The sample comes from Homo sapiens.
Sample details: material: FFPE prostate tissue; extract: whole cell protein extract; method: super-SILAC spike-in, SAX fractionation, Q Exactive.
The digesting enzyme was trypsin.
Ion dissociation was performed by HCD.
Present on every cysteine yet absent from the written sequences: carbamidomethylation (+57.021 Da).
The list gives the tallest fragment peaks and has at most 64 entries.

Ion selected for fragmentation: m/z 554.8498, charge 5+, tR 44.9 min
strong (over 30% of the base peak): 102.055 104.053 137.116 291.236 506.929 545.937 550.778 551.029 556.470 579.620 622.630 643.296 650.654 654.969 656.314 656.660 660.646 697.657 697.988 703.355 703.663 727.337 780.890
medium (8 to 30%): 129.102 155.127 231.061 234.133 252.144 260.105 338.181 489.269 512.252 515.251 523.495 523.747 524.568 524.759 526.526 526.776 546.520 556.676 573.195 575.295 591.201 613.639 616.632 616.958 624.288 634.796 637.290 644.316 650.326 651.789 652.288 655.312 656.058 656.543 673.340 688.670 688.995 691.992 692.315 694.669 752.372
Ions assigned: y5^2 at 338.181; y11^2 at 703.355; y12^3 at 512.252; y13^3 at 545.937; y14^3 at 579.620; y15^3 at 622.630; y16^3 at 660.646; y17^3 at 703.663; y18^3 at 727.337; b2 at 260.105; b5 at 591.201; b5-H2O at 573.195; Imm-E at 102.055; Imm-M at 104.053
Rank 1: MQN[+0.9840]DTAENETTEKEEKSESRQER (0.60); else MQNDTAEN[+0.9840]ETTEKEEKSESRQER (0.20)
Positional isomers that this scan does not fully resolve.
Observed mass: 2769.213 Da